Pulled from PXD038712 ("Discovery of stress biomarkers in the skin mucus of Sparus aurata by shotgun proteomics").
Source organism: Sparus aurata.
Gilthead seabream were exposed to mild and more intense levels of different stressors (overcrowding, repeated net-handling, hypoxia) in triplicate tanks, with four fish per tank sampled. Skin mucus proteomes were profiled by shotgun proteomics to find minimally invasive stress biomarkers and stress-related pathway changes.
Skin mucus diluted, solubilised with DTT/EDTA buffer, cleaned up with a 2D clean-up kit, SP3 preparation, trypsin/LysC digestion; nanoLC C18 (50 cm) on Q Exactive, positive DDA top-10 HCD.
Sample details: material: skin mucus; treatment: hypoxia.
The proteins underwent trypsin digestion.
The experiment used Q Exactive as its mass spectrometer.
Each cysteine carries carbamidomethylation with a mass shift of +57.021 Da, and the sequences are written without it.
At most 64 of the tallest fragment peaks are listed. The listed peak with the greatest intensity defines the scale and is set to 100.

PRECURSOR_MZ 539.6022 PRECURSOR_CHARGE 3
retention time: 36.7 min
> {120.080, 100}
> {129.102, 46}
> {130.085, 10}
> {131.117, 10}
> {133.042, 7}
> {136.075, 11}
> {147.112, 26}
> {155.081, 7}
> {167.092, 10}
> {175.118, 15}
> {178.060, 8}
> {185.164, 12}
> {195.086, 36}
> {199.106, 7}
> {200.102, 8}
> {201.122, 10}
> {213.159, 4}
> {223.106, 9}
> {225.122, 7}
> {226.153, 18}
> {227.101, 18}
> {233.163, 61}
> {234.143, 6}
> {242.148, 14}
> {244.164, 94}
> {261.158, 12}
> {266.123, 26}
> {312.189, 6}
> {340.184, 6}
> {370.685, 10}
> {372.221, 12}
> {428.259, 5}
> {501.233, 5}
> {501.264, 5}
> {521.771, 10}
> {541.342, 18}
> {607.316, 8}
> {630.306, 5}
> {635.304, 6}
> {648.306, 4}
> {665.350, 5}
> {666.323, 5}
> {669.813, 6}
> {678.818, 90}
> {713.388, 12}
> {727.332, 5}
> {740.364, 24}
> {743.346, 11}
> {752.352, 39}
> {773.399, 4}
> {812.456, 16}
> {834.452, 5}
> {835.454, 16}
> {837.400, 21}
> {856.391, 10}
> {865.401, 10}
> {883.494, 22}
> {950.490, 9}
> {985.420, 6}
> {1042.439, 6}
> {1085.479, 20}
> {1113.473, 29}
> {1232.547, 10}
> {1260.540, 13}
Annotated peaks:
| m/z | ion |
|---|---|
| 120.080 | imm. F |
| 129.102 | y1-H2O |
| 130.085 | y1-NH3 |
| 147.112 | y1 |
| 199.106 | EP-CO internal |
| 226.153 | y2-H2O |
| 227.101 | EP internal |
| 233.163 | a2 |
| 244.164 | y2 |
| 261.158 | b2 |
| 372.221 | y4 |
| 501.264 | y5 |
| 630.306 | y6 |
| 635.304 | y11(2+) |
| 669.813 | y12-H2O(2+) |
| 678.818 | y12(2+) |
| 727.332 | b13-NH3(2+) |
| 743.346 | y13-H2O(2+) |
| 752.352 | y13(2+) |
| 856.391 | y8 |
Peptide matches: {"LFSQREPEEEGAPK": "99%"}
Modified residues: none; Formula: C70H109N19O25; Calculated monoisotopic mass: 1615.7842 Da; Error: +0.4 ppm; Intensity explained: 53%; Backbone bonds with an ion: 9 of 13; From protein: Cohesin subunit SA (STAG2, A0A671YXC6); Location: 430-443; Taxon: Sparus aurata; Order not shown by the fragments: Q4-E6, P7-E8, G11-A12